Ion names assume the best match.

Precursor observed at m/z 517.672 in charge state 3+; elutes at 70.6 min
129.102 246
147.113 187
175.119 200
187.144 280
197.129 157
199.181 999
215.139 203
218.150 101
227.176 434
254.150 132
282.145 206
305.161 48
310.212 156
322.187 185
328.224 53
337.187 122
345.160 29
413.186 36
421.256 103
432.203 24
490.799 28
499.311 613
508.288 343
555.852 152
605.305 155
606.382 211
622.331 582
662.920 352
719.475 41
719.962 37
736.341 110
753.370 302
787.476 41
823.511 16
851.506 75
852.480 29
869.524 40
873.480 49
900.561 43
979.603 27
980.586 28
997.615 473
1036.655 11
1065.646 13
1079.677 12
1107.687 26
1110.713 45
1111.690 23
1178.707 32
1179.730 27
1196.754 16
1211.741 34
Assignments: 147.113 is y1 | 218.150 is y2 | 787.476 is y7 | 900.561 is y8 | 997.615 is y9 | 499.311 is y9^2+ | 1110.713 is y10 | 555.852 is y10^2+ | 1211.741 is y11 | 606.382 is y11^2+ | 662.920 is y12^2+ | 227.176 is b2 | 129.102 is y1-18 | 979.603 is y9-18 | 980.586 is y9-17 | 490.799 is y9-17^2+ | 199.181 is a2 | 187.144 is internal-LT-28 | 197.129 is internal-LT-18 | 215.139 is internal-LT | 310.212 is internal-LLT-18 | 328.224 is internal-LLT
Likeliest peptide: LLLTLPLLRQTAAK, probability 99%
Formula: C72H131N19O18; Share of listed intensity explained: 62%; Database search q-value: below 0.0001; Protein: Steroid hormone receptor ERR2 (Esrrb, Q61539); Observed mass: 1549.994 Da; Residues the ladder does not order: L8-A12

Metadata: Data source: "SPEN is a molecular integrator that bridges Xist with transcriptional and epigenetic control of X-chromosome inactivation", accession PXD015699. Sample organism: Mus musculus. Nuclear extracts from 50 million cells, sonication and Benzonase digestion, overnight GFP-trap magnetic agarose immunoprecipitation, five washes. Sample conditions: material: nuclear extract; extract: GFP-trap immunoprecipitate. Proteins were proteolysed with trypsin. Instrument used: Q Exactive HF-X. Fragmentation used: HCD.